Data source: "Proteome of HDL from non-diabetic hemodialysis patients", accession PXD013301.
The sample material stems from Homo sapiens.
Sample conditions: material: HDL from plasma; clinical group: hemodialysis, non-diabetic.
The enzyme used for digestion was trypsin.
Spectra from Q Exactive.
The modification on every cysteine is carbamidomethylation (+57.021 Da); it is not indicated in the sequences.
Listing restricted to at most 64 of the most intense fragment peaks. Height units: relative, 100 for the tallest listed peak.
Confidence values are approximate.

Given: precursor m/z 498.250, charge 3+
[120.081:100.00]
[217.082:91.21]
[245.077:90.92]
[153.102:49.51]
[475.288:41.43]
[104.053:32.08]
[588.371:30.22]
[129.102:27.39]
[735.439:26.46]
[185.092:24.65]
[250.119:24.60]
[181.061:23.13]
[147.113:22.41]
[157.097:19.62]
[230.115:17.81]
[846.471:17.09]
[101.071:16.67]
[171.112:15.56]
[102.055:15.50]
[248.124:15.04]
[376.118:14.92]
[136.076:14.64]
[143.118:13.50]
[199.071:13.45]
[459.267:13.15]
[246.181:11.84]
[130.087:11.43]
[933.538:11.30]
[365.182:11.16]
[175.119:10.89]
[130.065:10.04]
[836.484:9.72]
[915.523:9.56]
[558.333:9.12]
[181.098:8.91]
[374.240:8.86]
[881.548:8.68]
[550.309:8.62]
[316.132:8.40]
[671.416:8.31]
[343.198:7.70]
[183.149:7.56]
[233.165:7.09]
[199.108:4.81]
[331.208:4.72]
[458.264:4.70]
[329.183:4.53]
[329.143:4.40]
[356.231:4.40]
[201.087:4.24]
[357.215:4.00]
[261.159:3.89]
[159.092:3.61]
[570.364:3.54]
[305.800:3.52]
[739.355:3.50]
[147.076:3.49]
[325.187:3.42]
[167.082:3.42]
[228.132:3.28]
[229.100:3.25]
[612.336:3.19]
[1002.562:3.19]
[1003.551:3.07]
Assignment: DEMPSPTFLTQVK
Est. probability: 0.99
PTMs: none
Chemical formula: C66H105N15O22S
Calculated monoisotopic mass: 1491.7279 Da
Bond coverage: 10 of 12
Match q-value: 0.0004
Taxon: Homo sapiens
Measured neutral mass: 1491.728 Da
Specificity: one end was not made by the enzyme
Residues the ladder does not order: D1-E2, P4-S5
Peak identities:
[120.081:100.00] = immonium F
[217.082:91.21] = a2
[245.077:90.92] = b2
[153.102:49.51] = unassigned
[475.288:41.43] = y4
[104.053:32.08] = immonium M
[588.371:30.22] = y5
[129.102:27.39] = y1-H2O
[735.439:26.46] = y6
[185.092:24.65] = internal-PS
[250.119:24.60] = unassigned
[181.061:23.13] = unassigned
[147.113:22.41] = y1
[157.097:19.62] = internal-PS-CO
[230.115:17.81] = internal-TQ
[846.471:17.09] = unassigned
[101.071:16.67] = immonium Q
[171.112:15.56] = internal-PT-CO
[102.055:15.50] = immonium E
[248.124:15.04] = unassigned
[376.118:14.92] = b3
[136.076:14.64] = unassigned
[143.118:13.50] = unassigned
[199.071:13.45] = unassigned
[459.267:13.15] = unassigned
[246.181:11.84] = y2
[130.087:11.43] = y1-NH3
[933.538:11.30] = y8
[365.182:11.16] = unassigned
[175.119:10.89] = unassigned
[130.065:10.04] = unassigned
[836.484:9.72] = y7
[915.523:9.56] = y8-H2O
[558.333:9.12] = unassigned
[181.098:8.91] = internal-PT-H2O
[374.240:8.86] = y3
[881.548:8.68] = unassigned
[550.309:8.62] = y10-H2O(2+)
[316.132:8.40] = internal-MPS
[671.416:8.31] = unassigned
[343.198:7.70] = internal-LTQ
[183.149:7.56] = unassigned
[233.165:7.09] = internal-FL-CO
[199.108:4.81] = internal-PT
[331.208:4.72] = unassigned
[458.264:4.70] = y4-NH3
[329.183:4.53] = internal-TQV
[329.143:4.40] = unassigned
[356.231:4.40] = y3-H2O
[201.087:4.24] = unassigned
[357.215:4.00] = y3-NH3
[261.159:3.89] = internal-FL
[159.092:3.61] = unassigned
[570.364:3.54] = y5-H2O
[305.800:3.52] = unassigned
[739.355:3.50] = unassigned
[147.076:3.49] = unassigned
[325.187:3.42] = internal-LTQ-H2O
[167.082:3.42] = internal-PS-H2O
[228.132:3.28] = internal-QV
[229.100:3.25] = internal-MP
[612.336:3.19] = unassigned
[1002.562:3.19] = y9-H2O
[1003.551:3.07] = y9-NH3